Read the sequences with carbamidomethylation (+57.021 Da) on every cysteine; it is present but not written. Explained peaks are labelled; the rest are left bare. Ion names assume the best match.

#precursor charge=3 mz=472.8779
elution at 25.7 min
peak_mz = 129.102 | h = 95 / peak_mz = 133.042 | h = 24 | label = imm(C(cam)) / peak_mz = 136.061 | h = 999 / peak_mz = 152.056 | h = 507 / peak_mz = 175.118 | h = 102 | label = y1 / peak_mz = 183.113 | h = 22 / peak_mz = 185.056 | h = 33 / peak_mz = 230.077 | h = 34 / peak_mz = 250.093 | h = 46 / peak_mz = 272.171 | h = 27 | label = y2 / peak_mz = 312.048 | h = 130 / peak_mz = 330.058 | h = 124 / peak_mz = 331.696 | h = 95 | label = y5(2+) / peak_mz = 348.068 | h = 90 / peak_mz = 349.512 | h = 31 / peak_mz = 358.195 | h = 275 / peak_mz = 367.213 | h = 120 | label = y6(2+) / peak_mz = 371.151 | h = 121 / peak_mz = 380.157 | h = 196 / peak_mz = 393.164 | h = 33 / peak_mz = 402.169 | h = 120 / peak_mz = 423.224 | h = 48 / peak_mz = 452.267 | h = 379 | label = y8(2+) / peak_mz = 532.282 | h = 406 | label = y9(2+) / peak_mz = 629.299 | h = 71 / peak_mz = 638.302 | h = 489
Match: AS[Phospho]DCGLAPHRPR (confidence 0.99)
Mods: phosphorylation on S2
Molecular formula: C54H90N21O20PS
Precursor error: -0.7 ppm
Explained intensity: 25%
Backbone bonds with an ion: 6 of 11

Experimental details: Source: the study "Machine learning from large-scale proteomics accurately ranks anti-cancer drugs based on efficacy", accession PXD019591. Biological source: Homo sapiens. The sample: material: cancer cell line. Cleavage enzyme: trypsin. The experiment used Q Exactive Plus as its mass spectrometer.